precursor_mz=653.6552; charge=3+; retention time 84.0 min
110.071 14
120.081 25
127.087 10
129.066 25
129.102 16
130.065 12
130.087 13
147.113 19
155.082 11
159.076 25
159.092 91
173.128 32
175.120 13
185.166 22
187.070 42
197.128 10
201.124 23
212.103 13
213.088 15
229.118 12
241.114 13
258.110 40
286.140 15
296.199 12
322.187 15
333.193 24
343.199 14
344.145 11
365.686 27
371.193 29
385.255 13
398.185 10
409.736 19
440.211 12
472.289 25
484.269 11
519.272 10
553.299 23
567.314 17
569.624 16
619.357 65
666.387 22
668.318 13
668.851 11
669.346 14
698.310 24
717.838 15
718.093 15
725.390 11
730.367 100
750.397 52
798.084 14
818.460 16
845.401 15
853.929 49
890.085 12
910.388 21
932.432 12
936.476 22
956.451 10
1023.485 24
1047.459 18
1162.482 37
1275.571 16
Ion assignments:
ion	m/z
y1	147.113
y2	333.193
y3	519.272
y5	730.367
y5++	365.686
y6	845.401
y7	932.432
y8	1047.459
y9	1162.482
y10	1275.571
b2	129.066
b3	258.110
b4	371.193
b5	484.269
y1-H2O	129.102
y1-NH3	130.087
b6-H2O	567.314
b7-H2O	666.387
a4	343.199
LDD internal	344.145
PNW internal	398.185
immonium W	159.092
Match: AGEIITVLDDSDPNWWK
Match confidence: 0.99
Other contenders: n/a
Modifications: none; Monoisotopic mass: 1957.9422 Da; Error: +0.8 ppm; Bond coverage: 13 of 16; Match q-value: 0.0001; Protein match: Signal transducing adapter molecule 1 (Stam, P70297); Protein's organism: Mus musculus; Precursor neutral mass: 1957.944 Da

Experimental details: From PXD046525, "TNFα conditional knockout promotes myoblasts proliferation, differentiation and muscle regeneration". organism=Mus musculus. Sample conditions: material: primary myoblasts; genotype: floxed control (Tnf flox); time: 2 days differentiation; extract: cytoplasmic protein fraction. Peptides were produced with trypsin as the protease. MS instrument: Orbitrap Exploris 480 | fragmentation: HCD.